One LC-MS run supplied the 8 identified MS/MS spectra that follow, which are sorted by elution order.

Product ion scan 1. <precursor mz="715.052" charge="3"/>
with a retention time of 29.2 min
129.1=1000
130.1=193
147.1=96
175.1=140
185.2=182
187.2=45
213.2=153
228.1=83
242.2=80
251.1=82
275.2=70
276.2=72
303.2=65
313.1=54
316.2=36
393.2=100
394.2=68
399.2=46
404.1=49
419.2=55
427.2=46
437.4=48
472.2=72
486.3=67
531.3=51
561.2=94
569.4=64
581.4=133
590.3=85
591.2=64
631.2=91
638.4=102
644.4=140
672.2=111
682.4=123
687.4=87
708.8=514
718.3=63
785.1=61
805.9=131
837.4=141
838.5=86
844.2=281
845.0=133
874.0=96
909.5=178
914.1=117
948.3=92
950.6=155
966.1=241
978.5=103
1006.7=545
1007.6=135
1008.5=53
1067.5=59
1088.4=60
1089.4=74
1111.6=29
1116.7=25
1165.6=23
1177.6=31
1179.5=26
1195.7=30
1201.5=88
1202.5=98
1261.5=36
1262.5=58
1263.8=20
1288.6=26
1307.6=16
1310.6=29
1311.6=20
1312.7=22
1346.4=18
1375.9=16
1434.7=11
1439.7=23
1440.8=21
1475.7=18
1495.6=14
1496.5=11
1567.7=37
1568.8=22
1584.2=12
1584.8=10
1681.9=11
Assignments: y1+ +R 175.1 | y2+ +K 303.2 | y6+ 837.4 | y6++ 419.2 | y8+ +TE 1067.5 | y9+ +Q 1195.7 | y10+ +D 1310.6 | y11+ +E 1439.7 | y12+ +K 1567.7 | y14++ +HL 909.5 | y15++ +L 966.1 | y15+++ 644.4 | y16+++ +I 682.4 | b2+ +VI 213.2 | b10+ 1177.6 | b6-NH3+ 687.4 | b11-H2O+ 1288.6 | a2+ 185.2 | y4+ or y13+++ 561.2 | b8+ or y7-H2O+ 948.3 | precursor-H2O+++ 708.8 | y6+ M+1 838.5 | y10+ M+1 1311.6 | y11+ M+1 1440.8 | y12+ M+1 1568.8
First choice: VILHLKEDQTEYLEEKR
Confidence: very strong, 99%
Monoisotopic mass: 2142.1321 Da; Matched intensity: 32%; Residues the ladder does not order: H4-L5, Y12-E15

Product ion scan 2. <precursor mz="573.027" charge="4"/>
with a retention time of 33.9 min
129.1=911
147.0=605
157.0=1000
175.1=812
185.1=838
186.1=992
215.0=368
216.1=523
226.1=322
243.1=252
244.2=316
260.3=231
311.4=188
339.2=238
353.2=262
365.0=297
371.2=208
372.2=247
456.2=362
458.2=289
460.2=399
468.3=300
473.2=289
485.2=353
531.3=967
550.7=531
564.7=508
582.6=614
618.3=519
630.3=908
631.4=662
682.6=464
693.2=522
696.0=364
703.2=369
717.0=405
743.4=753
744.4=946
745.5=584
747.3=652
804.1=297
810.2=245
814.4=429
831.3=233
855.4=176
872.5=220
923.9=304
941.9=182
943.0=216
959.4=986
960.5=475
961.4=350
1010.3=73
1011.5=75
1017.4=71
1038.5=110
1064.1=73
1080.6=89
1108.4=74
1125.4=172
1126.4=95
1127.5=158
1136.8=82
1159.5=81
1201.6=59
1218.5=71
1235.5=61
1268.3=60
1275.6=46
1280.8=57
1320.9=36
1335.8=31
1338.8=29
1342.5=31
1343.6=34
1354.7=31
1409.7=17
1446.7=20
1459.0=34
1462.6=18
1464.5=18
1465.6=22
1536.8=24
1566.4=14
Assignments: y1+ +R 175.1 | y4+ +GID 460.2 | y5+ +A 531.3 | y6+ +V 630.3 | y7+ +L 743.4 | y7++ 372.2 | y8+ +A 814.4 | y11+ +YSH 1201.6 | y17++ 923.9 | b8+ 804.1 | y1-H2O+ 157.0 | a2+ 186.1 | a5+ 473.2 | y10+ or y19++ 1038.5
First choice: NVDDGTSDRQYSHALVAGIDR
Confidence: very strong, 99%
Monoisotopic mass: 2288.0782 Da; Matched intensity: 29%; Residues the ladder does not order: N1-D4, G5-D8, R9-Q10, Y11-H13, G18-D20

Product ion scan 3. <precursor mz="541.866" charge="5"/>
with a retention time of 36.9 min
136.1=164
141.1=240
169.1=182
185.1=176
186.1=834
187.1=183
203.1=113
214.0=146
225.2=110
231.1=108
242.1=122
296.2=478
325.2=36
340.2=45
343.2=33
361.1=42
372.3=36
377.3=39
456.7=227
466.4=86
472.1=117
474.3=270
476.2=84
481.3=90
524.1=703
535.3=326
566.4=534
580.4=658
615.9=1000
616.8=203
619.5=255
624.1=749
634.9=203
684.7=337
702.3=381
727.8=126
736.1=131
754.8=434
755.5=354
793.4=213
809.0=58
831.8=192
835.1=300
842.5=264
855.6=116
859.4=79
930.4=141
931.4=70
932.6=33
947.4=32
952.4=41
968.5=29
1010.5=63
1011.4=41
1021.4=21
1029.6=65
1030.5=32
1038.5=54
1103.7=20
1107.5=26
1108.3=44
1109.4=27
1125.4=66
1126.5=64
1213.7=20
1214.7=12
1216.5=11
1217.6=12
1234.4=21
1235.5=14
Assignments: y4++ 296.2 | y8+ 947.4 | y8++ 474.3 | y9++ +V 524.1 | y10++ +L 580.4 | y11++ +A 615.9 | y12++ +H 684.7 | y12+++ 456.7 | y13++ +S 727.8 | y16+++ +RQY 634.9 | y18+++ +SD 702.3 | y19+++ +T 736.1 | y20+++ +G 754.8 | y21+++ +D 793.4 | y22+++ +D 831.8 | b2+ +NV 214.0 | y7-NH3+ 859.4 | y8-NH3+ 930.4 | y9-NH3+ 1029.6 | b11-NH3+ 1234.4 | a2+ 186.1 | imm Y 136.1 | y8-NH3+ M+1 931.4 | y9-NH3+ M+1 1030.5 | b11-NH3+ M+1 1235.5
First choice: NVDDGTSDRQYSHALVAGIDRYPR
Confidence: very strong, 99%
Monoisotopic mass: 2704.2954 Da; Matched intensity: 55%; Residues the ladder does not order: N1-V2, S7-D8, R9-Y11, A17-D20, R21-R24

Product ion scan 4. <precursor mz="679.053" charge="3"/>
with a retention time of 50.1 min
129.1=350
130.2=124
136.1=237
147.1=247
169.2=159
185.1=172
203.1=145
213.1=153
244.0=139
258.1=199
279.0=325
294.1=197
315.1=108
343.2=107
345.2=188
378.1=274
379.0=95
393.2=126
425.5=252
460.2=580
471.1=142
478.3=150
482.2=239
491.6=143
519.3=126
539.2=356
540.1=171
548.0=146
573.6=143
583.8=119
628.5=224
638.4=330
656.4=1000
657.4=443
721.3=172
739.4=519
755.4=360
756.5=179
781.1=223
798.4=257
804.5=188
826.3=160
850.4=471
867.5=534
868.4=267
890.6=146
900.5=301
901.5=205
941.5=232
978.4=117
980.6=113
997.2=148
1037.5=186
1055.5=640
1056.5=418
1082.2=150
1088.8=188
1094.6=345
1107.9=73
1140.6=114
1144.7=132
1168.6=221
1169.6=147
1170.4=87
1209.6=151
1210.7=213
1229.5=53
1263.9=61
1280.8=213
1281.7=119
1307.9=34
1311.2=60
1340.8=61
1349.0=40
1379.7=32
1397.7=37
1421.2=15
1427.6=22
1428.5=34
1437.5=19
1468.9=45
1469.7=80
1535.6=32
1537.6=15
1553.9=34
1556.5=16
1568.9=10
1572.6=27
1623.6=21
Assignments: y1+ +K 147.1 | y3+ +VV 345.2 | y4+ +H 482.2 | y5+ +G 539.2 | y6+ +V 638.4 | y7+ +T 739.4 | y8+ +Q 867.5 | y9+ +I 980.6 | y11+ +GG 1094.6 | y11++ 548.0 | y12+ +D 1209.6 | y13+ +A 1280.8 | b4+ 460.2 | b5++ +P 279.0 | b6+ +V 656.4 | b7+ +V 755.4 | b7++ 378.1 | b8+ +A 826.3 | b9+ +D 941.5 | b11+ +GG 1055.5 | b12+ +I 1168.6 | b14+ +QT 1397.7 | b16+ +VG 1553.9 | b3-H2O+ 343.2 | a1+ or y1-H2O+ 129.1 | y10++ or b11-H2O++ 519.3 | y10+ or b11-H2O+ 1037.5 | y5+ M+1 540.1 | b6+ M+1 657.4 | b7+ M+1 756.5 | y8+ M+1 868.4 | b11+ M+1 1056.5 | b12+ M+1 1169.6 | y13+ M+1 1281.7
First choice: RFGVPVVADGGIQTVGHVVK
Confidence: very strong, 99%
Monoisotopic mass: 2034.1374 Da; Matched intensity: 59%; Source protein: Inosine-5'-monophosphate dehydrogenase (impdh1.L, A0A8J1MIL3); Protein positions: 452-471; Residues the ladder does not order: R1-V4

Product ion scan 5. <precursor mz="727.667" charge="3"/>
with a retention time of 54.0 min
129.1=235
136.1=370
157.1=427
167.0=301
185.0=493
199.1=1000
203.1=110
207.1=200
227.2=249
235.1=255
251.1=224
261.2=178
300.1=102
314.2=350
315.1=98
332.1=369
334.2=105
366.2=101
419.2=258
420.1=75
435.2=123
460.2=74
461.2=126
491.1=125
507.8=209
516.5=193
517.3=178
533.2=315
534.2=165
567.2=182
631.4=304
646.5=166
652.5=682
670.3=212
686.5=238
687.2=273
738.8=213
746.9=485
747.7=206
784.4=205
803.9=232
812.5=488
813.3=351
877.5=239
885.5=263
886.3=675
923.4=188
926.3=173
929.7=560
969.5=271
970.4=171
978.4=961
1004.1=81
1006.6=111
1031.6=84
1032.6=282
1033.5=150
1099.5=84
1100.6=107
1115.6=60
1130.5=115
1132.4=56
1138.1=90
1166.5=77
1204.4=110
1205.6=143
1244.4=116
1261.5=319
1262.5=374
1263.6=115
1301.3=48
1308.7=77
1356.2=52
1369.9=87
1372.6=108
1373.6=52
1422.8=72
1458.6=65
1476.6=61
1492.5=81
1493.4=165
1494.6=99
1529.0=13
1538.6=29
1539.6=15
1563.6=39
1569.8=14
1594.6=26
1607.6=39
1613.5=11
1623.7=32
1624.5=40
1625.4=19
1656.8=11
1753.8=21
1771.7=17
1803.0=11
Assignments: y3+ +GGK 261.2 | y5+ +GT 419.2 | y6+ +N 533.2 | y7+ +H 670.3 | y8+ +N 784.4 | y9+ +T 885.5 | y10+ +F 1032.6 | y12+ +GD 1204.4 | y13+ +G 1261.5 | y13++ 631.4 | y15+ +CQ 1492.5 | y15++ 746.9 | y16+ +M 1623.7 | y16++ 812.5 | y17++ +F 886.3 | y18++ +S 929.7 | y19++ +P 978.4 | y19+++ 652.5 | b2+ +II 227.2 | y1-H2O+ 129.1 | y10-H2O++ 507.8 | y14-NH3+ 1372.6 | y14-H2O++ 686.5 | y17-NH3+ 1753.8 | b11-NH3+ 1132.4 | a2+ 199.1 | y5+ M+1 420.1 | y10+ M+1 1033.5 | y14-NH3+ M+1 1373.6 | y16+ M+1 1624.5
First choice: IIPSFMCQGGDFTNHNGTGGK
Confidence: very strong, 99%
Monoisotopic mass: 2179.9779 Da; Matched intensity: 48%; Residues the ladder does not order: C7-Q8, G10-D11, G17-T18, G19-K21

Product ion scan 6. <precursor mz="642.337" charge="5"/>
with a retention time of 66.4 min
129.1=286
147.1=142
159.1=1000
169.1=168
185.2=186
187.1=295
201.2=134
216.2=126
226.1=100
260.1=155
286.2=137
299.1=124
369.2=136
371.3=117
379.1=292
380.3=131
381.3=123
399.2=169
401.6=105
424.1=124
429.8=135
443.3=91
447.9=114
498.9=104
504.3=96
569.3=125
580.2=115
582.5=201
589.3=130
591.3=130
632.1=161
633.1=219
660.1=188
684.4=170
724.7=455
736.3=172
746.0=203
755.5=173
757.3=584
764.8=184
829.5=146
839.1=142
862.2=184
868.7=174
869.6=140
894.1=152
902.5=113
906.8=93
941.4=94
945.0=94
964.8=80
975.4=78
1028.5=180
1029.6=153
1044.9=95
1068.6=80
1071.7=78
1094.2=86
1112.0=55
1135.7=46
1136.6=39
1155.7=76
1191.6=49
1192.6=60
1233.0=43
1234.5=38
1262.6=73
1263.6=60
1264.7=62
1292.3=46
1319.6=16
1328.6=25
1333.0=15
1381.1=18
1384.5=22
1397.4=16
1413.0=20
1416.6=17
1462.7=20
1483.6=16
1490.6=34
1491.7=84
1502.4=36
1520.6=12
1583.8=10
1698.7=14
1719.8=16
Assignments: y1+ +K 147.1 | y2+ +L 260.1 | y7+ 757.3 | y7++ 379.1 | y9+ +LA 941.4 | y10+ +S 1028.5 | y11+ +Y 1191.6 | y12+ +K 1319.6 | b2+ +SV 187.1 | b3+ +V 286.2 | b4+ +L 399.2 | b14++ 724.7 | b16++ +PM 839.1 | b18++ +PD 945.0 | y1-H2O+ 129.1 | y28-H2O++ 1502.4 | b2-H2O+ 169.1 | b7-H2O+ 736.3 | a2+ 159.1 | b15-NH3++ or b15-H2O++ 764.8
First choice: SVVLMSHLGRPDGVPMPDKYSLAPAAEELK
Confidence: very strong, 99%
Monoisotopic mass: 3206.6468 Da; Matched intensity: 42%; Source protein: Phosphoglycerate kinase (pgk1.L, Q6DD48); Protein positions: 57-86; Residues the ladder does not order: S1-V2, M5-V14, P15-M16, P17-D18, L22-A23, P24-E28

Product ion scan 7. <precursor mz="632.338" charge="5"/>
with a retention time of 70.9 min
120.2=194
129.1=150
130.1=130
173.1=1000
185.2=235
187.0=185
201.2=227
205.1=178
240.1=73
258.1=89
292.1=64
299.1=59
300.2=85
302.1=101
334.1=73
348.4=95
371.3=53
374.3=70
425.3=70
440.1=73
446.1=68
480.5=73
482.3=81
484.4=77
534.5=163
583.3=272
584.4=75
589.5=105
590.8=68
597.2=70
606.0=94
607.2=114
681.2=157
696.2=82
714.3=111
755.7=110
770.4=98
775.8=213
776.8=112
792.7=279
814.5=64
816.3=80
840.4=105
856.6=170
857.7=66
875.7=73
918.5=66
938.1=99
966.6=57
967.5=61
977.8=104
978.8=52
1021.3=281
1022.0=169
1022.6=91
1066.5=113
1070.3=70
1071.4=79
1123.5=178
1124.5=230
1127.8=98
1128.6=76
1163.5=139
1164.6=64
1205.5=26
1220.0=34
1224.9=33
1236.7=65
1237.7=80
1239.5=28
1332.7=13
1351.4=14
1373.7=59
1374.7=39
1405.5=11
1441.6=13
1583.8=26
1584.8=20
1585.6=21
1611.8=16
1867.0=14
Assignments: y3+ +HIR 425.3 | y4+ +G 482.3 | y5+ +T 583.3 | y5++ 292.1 | y8+ +ASV 840.4 | y10+ +PE 1066.5 | y11+ +G 1123.5 | y12+ +L 1236.7 | y13+ +H 1373.7 | y15+ +PI 1583.8 | y15++ 792.7 | y16++ +K 856.6 | y18++ +IE 977.8 | y19++ +S 1021.3 | y19+++ 681.2 | y20+++ +V 714.3 | y21++ +N 1127.8 | y22++ +A 1163.5 | y22+++ 775.8 | y25+++ +DAL 875.7 | y26+++ +E 918.5 | b2+ +SI 201.2 | a2+ 173.1 | imm F 120.2 | y5+ M+1 584.4 | y13+ M+1 1374.7 | y15+ M+1 1584.8
First choice: SIFGEDALANVSIEKPIHLGPEASVTGHIR
Confidence: very strong, 99%
Monoisotopic mass: 3156.6568 Da; Matched intensity: 49%; Source protein: Coatomer subunit beta (copb1.S, Q498K6); Protein positions: 899-928; Residues the ladder does not order: S1-I2, F3-G4, D6-L8, I13-E14, P16-I17, P21-E22, A23-V25, H28-R30

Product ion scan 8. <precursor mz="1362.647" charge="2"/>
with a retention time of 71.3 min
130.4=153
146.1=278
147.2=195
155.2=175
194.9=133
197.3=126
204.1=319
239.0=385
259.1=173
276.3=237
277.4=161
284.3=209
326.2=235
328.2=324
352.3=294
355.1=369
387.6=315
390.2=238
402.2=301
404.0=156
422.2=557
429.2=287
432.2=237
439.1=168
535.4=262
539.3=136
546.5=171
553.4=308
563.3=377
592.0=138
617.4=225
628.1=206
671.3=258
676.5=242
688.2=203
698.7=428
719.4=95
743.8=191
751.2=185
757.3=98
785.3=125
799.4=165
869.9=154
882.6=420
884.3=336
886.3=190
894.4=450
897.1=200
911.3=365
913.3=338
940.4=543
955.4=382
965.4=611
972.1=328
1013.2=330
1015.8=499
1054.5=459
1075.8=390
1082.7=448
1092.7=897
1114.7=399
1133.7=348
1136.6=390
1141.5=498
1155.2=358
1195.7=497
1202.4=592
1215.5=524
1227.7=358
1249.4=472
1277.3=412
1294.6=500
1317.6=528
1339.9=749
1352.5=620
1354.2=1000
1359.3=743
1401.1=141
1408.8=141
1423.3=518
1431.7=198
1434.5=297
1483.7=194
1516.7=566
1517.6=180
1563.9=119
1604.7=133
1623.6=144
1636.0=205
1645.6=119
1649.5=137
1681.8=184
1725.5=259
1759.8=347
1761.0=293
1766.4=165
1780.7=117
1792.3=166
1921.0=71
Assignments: y4+ 422.2 | y11+ 1215.5 | y14+ +SNT 1517.6 | y16+ +AG 1645.6 | y17+ +N 1759.8 | b2+ +HT 239.0 | b6+ 563.3 | b7+ +L 676.5 | b9+ +SM 894.4 | b10+ +A 965.4 | b14+ 1294.6 | b17+ +NTN 1623.6 | b19++ +GS 884.3 | b5-H2O+ 432.2
First choice: HTGPGILSMANAGSNTNGSQFFICTAK
Confidence: very strong, 98%
Monoisotopic mass: 2723.2796 Da; Matched intensity: 16%; Residues the ladder does not order: H1-T2, G3-I6, S8-M9, A12-G13, N15-T16, G18-S19, Q20-I23, C24-K27

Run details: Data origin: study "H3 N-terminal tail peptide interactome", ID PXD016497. The biological material was derived from Xenopus laevis. The sample: material: egg extract; extract: biotinylated H3.3 N-terminal tail peptide pull-down, streptavidin beads. The peptides come from proteins digested with trypsin. Mass spectrometer: Orbitrap Fusion. Fragmentation method: HCD. Expect fragment mass errors of up to 0.5 m/z.